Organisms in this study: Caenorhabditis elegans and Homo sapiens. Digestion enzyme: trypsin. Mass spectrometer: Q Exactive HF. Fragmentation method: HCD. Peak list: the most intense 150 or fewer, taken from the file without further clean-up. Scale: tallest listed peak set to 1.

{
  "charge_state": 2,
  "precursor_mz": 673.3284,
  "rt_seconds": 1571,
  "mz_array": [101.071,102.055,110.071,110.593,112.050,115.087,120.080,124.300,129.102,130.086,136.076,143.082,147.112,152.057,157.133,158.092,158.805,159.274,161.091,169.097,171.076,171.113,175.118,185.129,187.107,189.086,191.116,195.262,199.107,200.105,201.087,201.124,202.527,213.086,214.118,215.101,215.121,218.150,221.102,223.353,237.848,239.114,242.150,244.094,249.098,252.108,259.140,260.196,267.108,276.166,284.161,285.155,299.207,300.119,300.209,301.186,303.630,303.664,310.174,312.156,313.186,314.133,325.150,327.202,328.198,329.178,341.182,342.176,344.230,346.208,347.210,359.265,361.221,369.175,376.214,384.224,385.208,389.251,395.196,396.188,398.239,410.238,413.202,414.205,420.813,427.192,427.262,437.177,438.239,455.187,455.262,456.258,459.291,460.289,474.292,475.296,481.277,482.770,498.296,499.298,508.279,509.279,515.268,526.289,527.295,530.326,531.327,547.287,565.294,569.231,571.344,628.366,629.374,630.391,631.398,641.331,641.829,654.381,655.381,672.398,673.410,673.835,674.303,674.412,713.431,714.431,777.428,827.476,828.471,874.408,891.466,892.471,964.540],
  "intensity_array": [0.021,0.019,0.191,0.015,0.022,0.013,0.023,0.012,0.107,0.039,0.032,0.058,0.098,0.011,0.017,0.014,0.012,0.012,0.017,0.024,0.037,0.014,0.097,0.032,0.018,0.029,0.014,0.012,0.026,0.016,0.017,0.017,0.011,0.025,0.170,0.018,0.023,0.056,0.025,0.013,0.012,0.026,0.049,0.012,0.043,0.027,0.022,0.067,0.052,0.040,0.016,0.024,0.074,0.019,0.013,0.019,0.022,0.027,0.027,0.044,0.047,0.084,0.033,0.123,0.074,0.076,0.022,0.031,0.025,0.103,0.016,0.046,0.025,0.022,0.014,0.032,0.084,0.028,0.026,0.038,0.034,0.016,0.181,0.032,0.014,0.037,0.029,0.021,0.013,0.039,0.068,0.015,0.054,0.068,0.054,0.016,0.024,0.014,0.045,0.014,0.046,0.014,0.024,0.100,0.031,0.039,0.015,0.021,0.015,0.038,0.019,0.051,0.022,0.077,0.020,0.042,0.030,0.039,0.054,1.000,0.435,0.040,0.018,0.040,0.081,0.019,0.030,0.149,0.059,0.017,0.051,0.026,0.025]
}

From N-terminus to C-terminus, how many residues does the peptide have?
12 residues in total.

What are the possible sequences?
STEHNM[+15.9949]GLALTR
Confidence in the match: near certain
Other possibilities: -

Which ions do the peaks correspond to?
E immonium: 102.055
H immonium: 110.071
y1-NH3: 158.092
a2: 161.091
b2-H2O: 171.076
y1: 175.118
b2: 189.086
y2-NH3: 259.140
y2: 276.166
b3-H2O: 300.119
y3: 389.251
a4: 427.192
b4-H2O: 437.177
b4: 455.187
y4: 460.289
b5: 569.231
y6: 630.391
y6 iso1: 631.398
parent-CH4SO 2+: 641.331
parent-CH4SO 2+ iso1: 641.829
y7-CH4SO: 713.431
y7-CH4SO iso1: 714.431
y7: 777.428
y8-CH4SO: 827.476
y8: 891.466
y8 iso1: 892.471

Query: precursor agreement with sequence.
The theoretical m/z is 673.3301, which gives an error of -2.5 ppm.

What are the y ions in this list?
y1, y2, y3, y4, y6, y7 and y8.